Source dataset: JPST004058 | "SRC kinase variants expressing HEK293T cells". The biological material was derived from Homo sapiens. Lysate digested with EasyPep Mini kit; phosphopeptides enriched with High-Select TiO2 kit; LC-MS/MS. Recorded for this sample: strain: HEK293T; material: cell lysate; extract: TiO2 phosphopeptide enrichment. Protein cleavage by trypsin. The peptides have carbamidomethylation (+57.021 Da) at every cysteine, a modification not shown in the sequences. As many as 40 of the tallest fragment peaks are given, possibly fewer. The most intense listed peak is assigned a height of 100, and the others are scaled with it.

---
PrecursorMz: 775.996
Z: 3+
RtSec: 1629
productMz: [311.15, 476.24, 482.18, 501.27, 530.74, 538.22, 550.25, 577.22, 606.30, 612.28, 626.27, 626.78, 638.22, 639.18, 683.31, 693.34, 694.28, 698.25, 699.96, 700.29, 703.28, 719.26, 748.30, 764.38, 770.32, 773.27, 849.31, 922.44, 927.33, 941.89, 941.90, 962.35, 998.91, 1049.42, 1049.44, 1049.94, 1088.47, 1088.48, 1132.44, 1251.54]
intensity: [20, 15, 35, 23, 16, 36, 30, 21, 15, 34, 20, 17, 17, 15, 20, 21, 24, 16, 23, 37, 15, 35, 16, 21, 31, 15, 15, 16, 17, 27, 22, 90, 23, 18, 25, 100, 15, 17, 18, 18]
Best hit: DLTDEEKQEYLNEY(ph)EAEK
Confidence in the match: almost certain
Mods: phosphorylation on Y14
Intensity explained: 39%
Backbone bonds with an ion: 9 of 17
Species: Homo sapiens
Observed mass: 2324.966 Da
Residues whose order the peaks leave open: D1-L2, D4-E6, Q8-E9, N12-E13, E15-K18
Peak annotations: 476.24 (y4); 538.22 (y8²⁺); 626.27 (b10²⁺); 699.96 (y16³⁺); 700.29 (y16³⁺+i); 703.28 (b6); 719.26 (y5); 748.30 (y11²⁺); 770.32 (p-NH3³⁺); 962.35 (y7); 998.91 (y15²⁺); 1049.44 (y16²⁺); 1088.47 (b9); 1251.54 (b10)